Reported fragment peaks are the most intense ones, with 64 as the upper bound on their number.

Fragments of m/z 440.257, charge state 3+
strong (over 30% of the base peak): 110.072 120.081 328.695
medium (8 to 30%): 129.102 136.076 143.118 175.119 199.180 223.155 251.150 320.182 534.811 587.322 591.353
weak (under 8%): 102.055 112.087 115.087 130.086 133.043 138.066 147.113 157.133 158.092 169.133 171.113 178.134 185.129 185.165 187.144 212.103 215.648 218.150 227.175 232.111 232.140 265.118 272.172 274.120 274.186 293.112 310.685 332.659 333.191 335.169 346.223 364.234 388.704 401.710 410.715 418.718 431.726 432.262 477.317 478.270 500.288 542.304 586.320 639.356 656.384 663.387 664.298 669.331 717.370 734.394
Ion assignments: E immonium 102.055; H immonium 110.072; R-NH3 immonium 112.087; int(LA-CO) 157.133; y1-NH3+ 158.092; y1+ 175.119; int(LA) 185.129; int(LL-CO) 199.180; y3++ 215.648; a2+ 223.155; int(LL) 227.175; b2+ 251.150; y2+ 274.186; y5-NH3++ 320.182; y5++ 328.695; b3-H2O+ 346.223; b3+ 364.234; b4+ 477.317; y8++ 478.270; y9++ 534.811; y4-NH3+ 542.304; y10++ 591.353; y5-NH3+ 639.356; y5+ 656.384; b6+ 663.387
Proposed peptide: HLLLADPERVR - near certain, 99%
Mods: none | Molecular formula: C58H99N19O16 | Calculated mass: 1317.7517 Da | Share of listed intensity explained: 61% | Backbone bonds with an ion: 8 of 10 | Neutral mass: 1317.749 Da

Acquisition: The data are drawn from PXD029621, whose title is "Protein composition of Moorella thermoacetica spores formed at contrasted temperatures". The sample was obtained from Moorella thermoacetica ATCC 39073. Conditions of this sample: strain: ATCC 39073; material: spores; treatment: sporulation at 55 °C; medium: meat liver agar; extract: total spore protein extract. Proteolytic enzyme: trypsin. The instrument was Exactive Plus, and the fragmentation method was HCD.